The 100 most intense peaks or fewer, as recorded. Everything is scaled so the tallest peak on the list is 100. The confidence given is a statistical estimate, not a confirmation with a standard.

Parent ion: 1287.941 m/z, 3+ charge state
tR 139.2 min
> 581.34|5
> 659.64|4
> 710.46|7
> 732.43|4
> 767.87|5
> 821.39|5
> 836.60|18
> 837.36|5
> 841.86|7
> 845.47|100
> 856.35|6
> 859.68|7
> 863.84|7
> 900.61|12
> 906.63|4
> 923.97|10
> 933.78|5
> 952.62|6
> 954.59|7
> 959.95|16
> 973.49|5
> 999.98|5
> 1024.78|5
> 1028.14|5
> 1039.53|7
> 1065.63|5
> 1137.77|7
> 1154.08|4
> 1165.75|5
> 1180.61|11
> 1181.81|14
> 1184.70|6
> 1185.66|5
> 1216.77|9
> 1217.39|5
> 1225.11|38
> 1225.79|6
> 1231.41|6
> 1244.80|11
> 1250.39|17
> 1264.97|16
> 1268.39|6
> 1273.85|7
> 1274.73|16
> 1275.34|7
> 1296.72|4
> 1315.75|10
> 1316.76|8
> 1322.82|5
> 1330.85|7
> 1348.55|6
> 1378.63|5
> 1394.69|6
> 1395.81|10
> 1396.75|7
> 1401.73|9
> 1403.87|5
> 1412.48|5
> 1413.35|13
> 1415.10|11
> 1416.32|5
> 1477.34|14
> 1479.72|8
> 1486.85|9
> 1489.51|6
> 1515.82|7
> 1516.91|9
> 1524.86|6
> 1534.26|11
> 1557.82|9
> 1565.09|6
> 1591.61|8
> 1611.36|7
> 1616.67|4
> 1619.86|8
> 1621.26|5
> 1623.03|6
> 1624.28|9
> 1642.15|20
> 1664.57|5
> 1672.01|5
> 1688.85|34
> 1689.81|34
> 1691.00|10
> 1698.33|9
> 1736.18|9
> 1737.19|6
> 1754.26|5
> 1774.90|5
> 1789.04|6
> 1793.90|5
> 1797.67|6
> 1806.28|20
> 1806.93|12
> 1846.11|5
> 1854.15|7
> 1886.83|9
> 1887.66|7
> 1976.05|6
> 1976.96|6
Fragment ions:
b5 581.34
y15++ 959.95
y7 973.49
b9 1039.53
y9 1216.77
b11 1315.75
b11 13C 1316.76
y23++ 1412.48
b13 1515.82
b27++ 1619.86
y13 1688.85
y13 13C 1689.81
y30++ 1806.28
b16 1886.83
b16 13C 1887.66
y16 1976.05
y16 13C 1976.96
Rank 1: DK(+8)SELTDIEYIVTQENGTEPPFMNEYWNHFAK(+8) - 0.99
Explained intensity: 20%
Backbone bonds with an ion: 11 of 31
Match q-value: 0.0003
Protein match: Peptide methionine sulfoxide reductase MsrB (msrB, A6QGX4)
Residues: 5-36
Species: Staphylococcus aureus
Residues whose order the peaks leave open: D1-K2, S3-L5, T6-E9, Y10-I11, V12-T13, Q14-N16, T18-E19, P20-M23, N24-E25, Y26-W27, N28-K32

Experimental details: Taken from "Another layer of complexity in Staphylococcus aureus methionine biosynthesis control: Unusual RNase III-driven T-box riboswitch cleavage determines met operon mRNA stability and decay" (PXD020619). Sample origin: Staphylococcus aureus subsp. aureus str. Newman. The sample was digested using trypsin. Acquired with CID fragmentation. Expect fragment mass errors of up to 0.5 m/z.